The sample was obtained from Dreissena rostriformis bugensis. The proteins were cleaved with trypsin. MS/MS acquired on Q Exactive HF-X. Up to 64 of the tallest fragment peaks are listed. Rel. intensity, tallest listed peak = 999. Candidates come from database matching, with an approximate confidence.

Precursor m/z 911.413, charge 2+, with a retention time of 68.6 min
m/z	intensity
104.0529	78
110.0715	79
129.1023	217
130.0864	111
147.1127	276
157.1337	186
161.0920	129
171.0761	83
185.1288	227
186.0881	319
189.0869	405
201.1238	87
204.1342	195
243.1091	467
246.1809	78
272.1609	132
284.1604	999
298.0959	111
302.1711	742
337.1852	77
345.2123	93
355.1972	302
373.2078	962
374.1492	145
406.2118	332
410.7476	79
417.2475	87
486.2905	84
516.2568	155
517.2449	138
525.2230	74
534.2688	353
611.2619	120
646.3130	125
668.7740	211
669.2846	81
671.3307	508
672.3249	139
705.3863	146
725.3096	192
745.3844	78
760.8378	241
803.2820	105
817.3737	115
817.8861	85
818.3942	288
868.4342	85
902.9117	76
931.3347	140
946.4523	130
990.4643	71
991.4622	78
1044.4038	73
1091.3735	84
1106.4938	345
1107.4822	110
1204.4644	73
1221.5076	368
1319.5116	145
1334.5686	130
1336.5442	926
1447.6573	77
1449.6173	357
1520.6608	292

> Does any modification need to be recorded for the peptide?
Reportable modification: yes; carbamidomethylation on C8 and carbamidomethylation on C13.

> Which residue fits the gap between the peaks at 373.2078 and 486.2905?
A difference of 113.0827 is observed; it matches leucine or isoleucine (L/I), residue mass 113.0841.

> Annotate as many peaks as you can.
immonium H	110.07
y1-H2O	129.10
y1-NH3	130.09
y1	147.11
IA-CO internal	157.13
a2	161.09
b2-H2O	171.08
IA internal	185.13
b2	189.09
SI internal	201.12
y2	246.18
SIA internal	272.16
b3-H2O	284.16
b3	302.17
a4	345.21
b4-H2O	355.20
b4	373.21
y3	406.21
b5	486.29
y4-H2O	516.26
y4-NH3	517.24
HQC[+57.0215]V internal	525.22
y4	534.27
y9²⁺	611.26
y10²⁺	668.77
y5	671.33
y11²⁺	725.31
y12²⁺	760.84
y13²⁺	817.37
y6	818.39
precursor-NH3²⁺	902.91
y7	946.45
y8	1106.49
y9	1221.51
y10-NH3	1319.51
y10	1336.54
y11	1449.62
y12	1520.66

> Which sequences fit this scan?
{"TSIAIDDC[+57.0215]QFHQC[+57.0215]VK": "99%"}

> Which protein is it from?
MHD domain-containing protein (DPMN_120221, A0A9D4GK08, Dreissena polymorpha), residues 242 to 256.

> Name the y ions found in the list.
y1, y2, y3, y4, y5, y6, y7, y8, y9, y10, y11, y12 and y13.